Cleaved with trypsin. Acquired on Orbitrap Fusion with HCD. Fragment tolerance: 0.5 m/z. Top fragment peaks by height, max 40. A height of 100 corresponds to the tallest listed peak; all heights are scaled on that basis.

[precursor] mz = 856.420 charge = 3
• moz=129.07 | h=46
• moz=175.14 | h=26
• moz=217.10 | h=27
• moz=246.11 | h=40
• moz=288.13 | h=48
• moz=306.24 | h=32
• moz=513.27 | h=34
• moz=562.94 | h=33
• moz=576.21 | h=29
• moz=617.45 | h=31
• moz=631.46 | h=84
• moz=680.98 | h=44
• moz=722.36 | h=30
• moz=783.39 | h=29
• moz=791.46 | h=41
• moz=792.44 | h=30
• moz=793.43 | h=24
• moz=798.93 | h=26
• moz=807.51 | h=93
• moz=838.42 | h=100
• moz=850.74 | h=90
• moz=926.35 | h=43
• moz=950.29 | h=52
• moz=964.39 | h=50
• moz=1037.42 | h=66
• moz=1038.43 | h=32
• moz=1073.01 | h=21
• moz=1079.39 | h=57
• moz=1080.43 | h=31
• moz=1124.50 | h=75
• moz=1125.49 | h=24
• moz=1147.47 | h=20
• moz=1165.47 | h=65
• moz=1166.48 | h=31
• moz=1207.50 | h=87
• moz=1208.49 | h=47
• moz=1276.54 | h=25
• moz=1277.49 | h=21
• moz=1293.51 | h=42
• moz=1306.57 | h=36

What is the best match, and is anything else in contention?
ERHPGSFDVVHVKDANGNNFATR, 0.99

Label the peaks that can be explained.
175.14 [y(1)], 964.39 [y(9)], 1079.39 [y(10)], 1207.50 [y(11)], 1306.57 [y(12)], 1073.01 [y(20)++], 926.35 [b(8)], 513.27 [b(9)++], 1124.50 [b(10)], 562.94 [b(10)++], 631.46 [b(11)++], 680.98 [b(12)++], 1037.42 [b(19)++], 783.39 [a(7)], 722.36 [y(6) or y(13)++], 850.74 [prec-H2O+++], 1080.43 [y(10) iso1], 1125.49 [b(10) iso1], 1208.49 [y(11) iso1]

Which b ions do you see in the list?
b8, b9, b10, b11, b12 and b19.

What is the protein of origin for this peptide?
Small ribosomal subunit protein eS4 (rps4, P49401), residues 199 to 221; the same sequence is also encoded elsewhere (other genes: 1).

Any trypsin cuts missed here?
Yes; the enzyme missed 2, after R2 and K13.